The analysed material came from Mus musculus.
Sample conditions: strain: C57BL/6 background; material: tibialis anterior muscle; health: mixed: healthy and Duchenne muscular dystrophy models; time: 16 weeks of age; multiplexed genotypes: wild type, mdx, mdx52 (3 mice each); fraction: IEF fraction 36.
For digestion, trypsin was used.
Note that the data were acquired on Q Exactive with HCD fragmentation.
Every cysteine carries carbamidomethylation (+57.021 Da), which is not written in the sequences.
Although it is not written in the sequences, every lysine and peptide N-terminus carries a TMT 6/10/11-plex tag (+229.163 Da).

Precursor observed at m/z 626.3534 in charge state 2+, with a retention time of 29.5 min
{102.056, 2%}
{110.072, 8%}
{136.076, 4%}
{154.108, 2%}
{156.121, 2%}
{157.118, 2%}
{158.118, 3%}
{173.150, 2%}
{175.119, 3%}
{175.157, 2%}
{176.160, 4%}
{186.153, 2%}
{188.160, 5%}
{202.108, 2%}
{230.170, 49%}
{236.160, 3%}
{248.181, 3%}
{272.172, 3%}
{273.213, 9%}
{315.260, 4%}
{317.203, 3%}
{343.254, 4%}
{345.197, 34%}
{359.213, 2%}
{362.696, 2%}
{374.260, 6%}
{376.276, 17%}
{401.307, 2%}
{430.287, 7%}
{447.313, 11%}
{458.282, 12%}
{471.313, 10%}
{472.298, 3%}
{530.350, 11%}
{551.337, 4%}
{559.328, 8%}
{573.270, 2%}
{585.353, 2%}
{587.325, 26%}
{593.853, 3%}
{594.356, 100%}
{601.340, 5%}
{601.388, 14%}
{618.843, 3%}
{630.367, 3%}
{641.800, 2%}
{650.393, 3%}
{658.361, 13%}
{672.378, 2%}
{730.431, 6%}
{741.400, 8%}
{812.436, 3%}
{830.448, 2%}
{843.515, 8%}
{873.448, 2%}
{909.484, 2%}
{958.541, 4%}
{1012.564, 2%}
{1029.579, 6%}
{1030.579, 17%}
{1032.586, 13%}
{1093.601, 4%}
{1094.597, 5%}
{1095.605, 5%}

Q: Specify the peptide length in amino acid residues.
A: The peptide has 7 residues.

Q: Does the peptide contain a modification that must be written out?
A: Yes, namely oxidation on M5.

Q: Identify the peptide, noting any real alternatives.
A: DLEAM(+15.99)AK (prob. 98%)

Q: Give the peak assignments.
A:
102.06,Imm-E
230.17,whole tag
317.20,a1
345.20,b1
376.28,y1
430.29,a2
447.31,y2
458.28,b2
530.35,y3-CH4SO
559.33,a3
587.33,b3
594.36,p-CH4SO++
601.39,y4-CH4SO
630.37,a4
658.36,b4
730.43,y5-CH4SO
741.40,b5-CH4SO
812.44,b6-CH4SO
843.52,y6-CH4SO

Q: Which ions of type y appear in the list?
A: y1 and y2.